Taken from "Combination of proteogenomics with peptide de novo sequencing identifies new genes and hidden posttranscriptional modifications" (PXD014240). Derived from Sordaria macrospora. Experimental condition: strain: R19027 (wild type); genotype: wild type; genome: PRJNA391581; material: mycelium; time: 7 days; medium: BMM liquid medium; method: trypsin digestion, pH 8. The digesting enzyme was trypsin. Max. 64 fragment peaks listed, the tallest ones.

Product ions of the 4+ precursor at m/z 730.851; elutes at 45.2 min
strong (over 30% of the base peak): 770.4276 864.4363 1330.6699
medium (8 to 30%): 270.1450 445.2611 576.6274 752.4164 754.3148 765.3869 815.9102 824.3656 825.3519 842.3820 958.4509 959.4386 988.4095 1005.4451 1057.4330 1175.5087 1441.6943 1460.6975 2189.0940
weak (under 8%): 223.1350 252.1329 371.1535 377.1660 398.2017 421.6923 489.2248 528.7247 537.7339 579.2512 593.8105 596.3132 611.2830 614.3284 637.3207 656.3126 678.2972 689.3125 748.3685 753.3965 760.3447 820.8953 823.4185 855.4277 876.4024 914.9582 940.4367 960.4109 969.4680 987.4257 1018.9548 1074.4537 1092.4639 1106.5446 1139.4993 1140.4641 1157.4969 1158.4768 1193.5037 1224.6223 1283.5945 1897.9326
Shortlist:
1. QYNLHDAYSTPTAQGSSITDPLDNRR: 90%
Mods: none
Formula: C123H190N38O45
Calculated mass: 2919.3747 Da
Intensity explained: 81%
Cleavages seen: 12 of 25
From protein: Heme peroxidase (SMACR_08010, A0A8S8ZUB8)
Residues: 77-102
Species: Sordaria macrospora
Specificity: one end was not made by the enzyme
Residues whose order the peaks leave open: Q1-H5, D6-A7, A13-Q14, S17-D20, P21-D23, N24-R26
Assignments: y3 2+ (223.1350), int PTA-H2O (252.1329), int PTA (270.1450), b6-H2O 2+ (377.1660), int PTAQ (398.2017), b7 2+ (421.6923), y3 (445.2611), b9-H2O 2+ (537.7339), y16 3+ (576.6274), y10 2+ (593.8105), int PLDNR (596.3132), y11 2+ (637.3207), b5 (656.3126), y6-H2O (752.4164), y6-NH3 (753.3965), b6-NH3 (754.3148), y14 2+ (765.3869), y6 (770.4276), y15 2+ (815.9102), b15 2+ (824.3656), b7-NH3 (825.3519), b7 (842.3820), y16-H2O 2+ (855.4277), y16 2+ (864.4363), y17 2+ (914.9582), b18-NH3 2+ (959.4386), y8-NH3 (969.4680), b8-H2O (987.4257), b8-NH3 (988.4095), b8 (1005.4451), b9-H2O (1074.4537), b9 (1092.4639), b10-H2O (1175.5087), b10 (1193.5037), y12 (1330.6699), y13-NH3 (1441.6943), parent 2+ (1460.6975), y18-H2O (1897.9326)